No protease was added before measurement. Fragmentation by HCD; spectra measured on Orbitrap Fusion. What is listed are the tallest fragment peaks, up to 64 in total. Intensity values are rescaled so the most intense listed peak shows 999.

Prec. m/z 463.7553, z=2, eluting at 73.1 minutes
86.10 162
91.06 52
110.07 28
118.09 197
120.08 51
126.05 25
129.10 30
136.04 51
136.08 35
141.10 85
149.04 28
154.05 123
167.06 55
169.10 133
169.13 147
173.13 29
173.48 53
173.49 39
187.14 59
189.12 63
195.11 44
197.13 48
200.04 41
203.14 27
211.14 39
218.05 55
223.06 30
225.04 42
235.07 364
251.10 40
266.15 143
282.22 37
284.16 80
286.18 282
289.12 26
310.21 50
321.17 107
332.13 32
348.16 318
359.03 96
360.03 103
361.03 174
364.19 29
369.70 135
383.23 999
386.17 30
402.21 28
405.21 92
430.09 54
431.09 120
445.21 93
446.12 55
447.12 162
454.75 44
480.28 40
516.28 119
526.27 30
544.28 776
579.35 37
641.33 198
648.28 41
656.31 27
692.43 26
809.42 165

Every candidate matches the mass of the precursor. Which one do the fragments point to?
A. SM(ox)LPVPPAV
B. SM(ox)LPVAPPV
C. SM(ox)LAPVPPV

The answer is SM(ox)LPVPPAV, option A.

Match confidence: 99%
Peaks accounted for:
m/z 383.23: y4
m/z 544.28: b5
m/z 235.07: b2
m/z 348.16: b3
m/z 286.18: y3
m/z 641.33: b6
m/z 118.09: y1
m/z 809.42: b8
m/z 86.10: L/I immonium
m/z 169.13: PV-CO internal
m/z 266.15: PPA internal
m/z 169.10: PA internal
m/z 516.28: a5
m/z 445.21: b4
m/z 141.10: PA-CO internal
m/z 284.16: b3-CH4SO
m/z 189.12: y2
m/z 310.21: LPV internal
m/z 197.13: PV internal
m/z 454.75: prec-H2O^2
m/z 195.11: PP internal
m/z 480.28: b5-CH4SO
m/z 211.14: LP internal
m/z 579.35: y6
m/z 526.27: b5-H2O
m/z 692.43: y7